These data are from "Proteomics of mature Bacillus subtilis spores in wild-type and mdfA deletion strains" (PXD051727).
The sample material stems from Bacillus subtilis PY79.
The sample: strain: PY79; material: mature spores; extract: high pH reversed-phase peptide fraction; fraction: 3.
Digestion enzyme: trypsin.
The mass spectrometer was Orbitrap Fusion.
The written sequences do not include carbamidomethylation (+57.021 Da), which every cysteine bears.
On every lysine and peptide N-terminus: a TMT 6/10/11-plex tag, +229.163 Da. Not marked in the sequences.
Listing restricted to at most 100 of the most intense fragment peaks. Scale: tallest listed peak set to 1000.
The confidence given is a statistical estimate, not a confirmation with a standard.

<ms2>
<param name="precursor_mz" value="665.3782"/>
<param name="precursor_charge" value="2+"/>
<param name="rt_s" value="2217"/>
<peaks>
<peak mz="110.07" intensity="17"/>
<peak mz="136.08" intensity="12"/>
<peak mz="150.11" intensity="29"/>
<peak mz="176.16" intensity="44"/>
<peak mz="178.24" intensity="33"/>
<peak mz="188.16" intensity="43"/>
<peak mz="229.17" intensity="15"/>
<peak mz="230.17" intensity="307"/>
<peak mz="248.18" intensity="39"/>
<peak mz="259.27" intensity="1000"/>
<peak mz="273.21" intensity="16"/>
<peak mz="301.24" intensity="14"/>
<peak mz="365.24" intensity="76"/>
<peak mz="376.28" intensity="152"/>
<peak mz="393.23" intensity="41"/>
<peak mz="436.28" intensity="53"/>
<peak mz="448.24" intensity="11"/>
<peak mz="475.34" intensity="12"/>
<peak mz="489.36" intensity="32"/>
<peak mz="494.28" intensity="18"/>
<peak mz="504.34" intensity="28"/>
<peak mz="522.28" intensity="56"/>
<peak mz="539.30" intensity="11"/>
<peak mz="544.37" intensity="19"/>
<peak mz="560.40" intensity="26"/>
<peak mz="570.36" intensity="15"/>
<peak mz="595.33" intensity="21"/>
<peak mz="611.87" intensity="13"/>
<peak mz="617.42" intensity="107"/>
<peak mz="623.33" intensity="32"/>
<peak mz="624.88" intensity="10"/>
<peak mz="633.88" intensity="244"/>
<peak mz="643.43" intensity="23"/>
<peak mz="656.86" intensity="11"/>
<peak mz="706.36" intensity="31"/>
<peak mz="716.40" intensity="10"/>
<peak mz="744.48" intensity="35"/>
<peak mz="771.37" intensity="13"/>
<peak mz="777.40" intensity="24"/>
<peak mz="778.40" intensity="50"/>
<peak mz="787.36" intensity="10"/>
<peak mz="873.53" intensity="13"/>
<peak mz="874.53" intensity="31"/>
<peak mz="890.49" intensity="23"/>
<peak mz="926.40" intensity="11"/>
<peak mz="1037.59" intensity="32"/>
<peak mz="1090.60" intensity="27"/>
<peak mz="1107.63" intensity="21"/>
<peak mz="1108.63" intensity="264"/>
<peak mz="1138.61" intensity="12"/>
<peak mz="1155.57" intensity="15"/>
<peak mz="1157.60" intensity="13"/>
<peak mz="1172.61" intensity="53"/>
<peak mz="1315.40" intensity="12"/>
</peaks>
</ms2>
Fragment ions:
* 376.28 = y1 +K
* 489.36 = y2 +I
* 560.40 = y3 +A
* 393.23 = b1 +Y
* 522.28 = b2 +E
* 623.33 = b3 +T
* 643.43 = y4-CH4SO
* 744.48 = y5-CH4SO
* 873.53 = y6-CH4SO
* 706.36 = b4-CH4SO
* 777.40 = b5-CH4SO
* 890.49 = b6-CH4SO
* 365.24 = a1
* 494.28 = a2
* 595.33 = a3
* 656.86 = precursor-NH3++
* 136.08 = imm. Y
* 230.17 = tag ion
Best hit: YETM(ox)AIK (90%)
Modifications: oxidation on M4
Elemental formula: C54[13C]8H102N10[15N]2O17S
Calculated monoisotopic mass: 1328.7416 Da
Precursor mass error: +0.2 ppm
Species: Bacillus subtilis